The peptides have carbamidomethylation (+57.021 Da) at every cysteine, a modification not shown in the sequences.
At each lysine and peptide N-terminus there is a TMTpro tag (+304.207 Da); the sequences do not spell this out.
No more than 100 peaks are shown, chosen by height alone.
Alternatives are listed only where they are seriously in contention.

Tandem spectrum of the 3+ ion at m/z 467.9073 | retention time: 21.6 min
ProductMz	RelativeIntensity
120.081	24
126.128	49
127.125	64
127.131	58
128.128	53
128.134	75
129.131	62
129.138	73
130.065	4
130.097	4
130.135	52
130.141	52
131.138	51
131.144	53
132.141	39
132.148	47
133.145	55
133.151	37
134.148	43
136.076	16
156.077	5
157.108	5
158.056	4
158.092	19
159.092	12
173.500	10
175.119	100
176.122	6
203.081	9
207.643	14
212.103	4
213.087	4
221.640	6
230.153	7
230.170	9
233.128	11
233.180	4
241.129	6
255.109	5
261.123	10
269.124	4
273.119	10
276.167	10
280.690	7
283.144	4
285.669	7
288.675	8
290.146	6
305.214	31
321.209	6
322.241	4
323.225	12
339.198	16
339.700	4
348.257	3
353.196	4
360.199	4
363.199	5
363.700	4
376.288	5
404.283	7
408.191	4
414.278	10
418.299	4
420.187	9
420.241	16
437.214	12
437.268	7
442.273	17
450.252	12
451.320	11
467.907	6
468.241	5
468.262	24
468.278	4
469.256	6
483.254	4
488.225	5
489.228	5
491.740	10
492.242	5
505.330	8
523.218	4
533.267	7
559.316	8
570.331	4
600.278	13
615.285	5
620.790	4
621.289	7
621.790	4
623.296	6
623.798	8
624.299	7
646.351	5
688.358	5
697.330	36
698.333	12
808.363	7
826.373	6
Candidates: {"DREPYFDR": "99%"}
Calculated mass: 1400.7009 Da | Precursor mass error: -0.6 ppm | Cleavages seen: 7 of 7 | Residues the ladder does not order: none
Fragment assignments: 120.081 [imm. F] | 126.128 [reporter] | 127.125 [reporter] | 127.131 [reporter] | 128.128 [reporter] | 128.134 [reporter] | 129.131 [reporter] | 129.138 [reporter] | 130.135 [reporter] | 130.141 [reporter] | 131.138 [reporter] | 131.144 [reporter] | 132.141 [reporter] | 132.148 [reporter] | 133.145 [reporter] | 133.151 [reporter] | 134.148 [reporter] | 136.076 [imm. Y] | 157.108 [y1-H2O] | 158.092 [y1-NH3] | 175.119 [y1] | 176.122 [y1 M+1] | 233.128 [int(PY-CO)] | 261.123 [int(PY)] | 273.119 [y2-NH3] | 288.675 [b2++] | 290.146 [y2] | 305.214 [intact tag] | 353.196 [b3++] | 408.191 [int(PYF)] | 420.187 [y3-NH3] | 420.241 [b1] | 437.214 [y3] | 467.907 [precursor+++] | 468.241 [precursor+++ M+1] | 483.254 [b5++] | 491.740 [y7++] | 492.242 [y7++ M+1] | 523.218 [int(PYFD)] | 559.316 [b2-NH3] | 600.278 [y4] | 688.358 [b3-NH3] | 697.330 [y5] | 698.333 [y5 M+1] | 808.363 [y6-H2O] | 826.373 [y6]

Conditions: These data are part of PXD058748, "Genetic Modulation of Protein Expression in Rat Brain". The material is from Rattus norvegicus. Sample conditions: material: whole brain. Digestion of the proteins employed trypsin. Mass spectrometer: Orbitrap Fusion. Fragmentation method: HCD.